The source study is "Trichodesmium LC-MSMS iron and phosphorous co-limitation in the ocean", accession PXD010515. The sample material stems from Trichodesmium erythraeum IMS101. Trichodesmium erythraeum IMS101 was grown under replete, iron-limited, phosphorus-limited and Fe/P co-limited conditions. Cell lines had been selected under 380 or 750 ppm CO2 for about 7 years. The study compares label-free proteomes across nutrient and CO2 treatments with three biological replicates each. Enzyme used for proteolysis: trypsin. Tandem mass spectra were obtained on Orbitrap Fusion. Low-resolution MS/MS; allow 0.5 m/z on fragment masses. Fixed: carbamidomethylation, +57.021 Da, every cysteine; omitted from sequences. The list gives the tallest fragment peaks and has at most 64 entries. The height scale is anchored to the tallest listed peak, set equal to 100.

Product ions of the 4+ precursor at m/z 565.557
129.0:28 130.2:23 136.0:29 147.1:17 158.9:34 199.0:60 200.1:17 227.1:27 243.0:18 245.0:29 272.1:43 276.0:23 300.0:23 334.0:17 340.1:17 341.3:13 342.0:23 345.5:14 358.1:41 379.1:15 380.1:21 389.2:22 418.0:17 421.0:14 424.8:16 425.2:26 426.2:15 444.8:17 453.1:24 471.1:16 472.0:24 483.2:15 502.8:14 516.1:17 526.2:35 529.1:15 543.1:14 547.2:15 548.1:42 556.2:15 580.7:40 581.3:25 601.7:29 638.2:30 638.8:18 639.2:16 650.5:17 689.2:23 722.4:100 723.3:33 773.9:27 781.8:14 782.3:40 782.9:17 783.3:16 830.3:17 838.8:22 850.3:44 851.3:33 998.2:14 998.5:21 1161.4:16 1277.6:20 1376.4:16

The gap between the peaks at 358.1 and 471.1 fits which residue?
A gap of 113.0 fits leucine or isoleucine (L/I), residue mass 113.1.

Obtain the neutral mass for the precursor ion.
Using (m/z − 1.00728) × 4, the mass is 2258.199 Da.

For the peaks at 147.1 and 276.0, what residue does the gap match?
The residue matching the gap of 128.9 is glutamate (E), residue mass 129.0.

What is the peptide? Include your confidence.
1) EDLLILWTDYFKPVHLEK (99%)

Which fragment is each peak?
722.4  y6
850.3  y7
358.1  b3
782.3  y12^2+
580.7  y9^2+
526.2  y4
158.9  imm(W)
723.3  y6 isotope
638.2  y10^2+
136.0  imm(Y)
245.0  b2
129.0  y1-H2O
453.1  b4-H2O
276.0  y2
689.2  y11^2+
389.2  y3
838.8  y13^2+
147.1  y1
340.1  b3-H2O
471.1  b4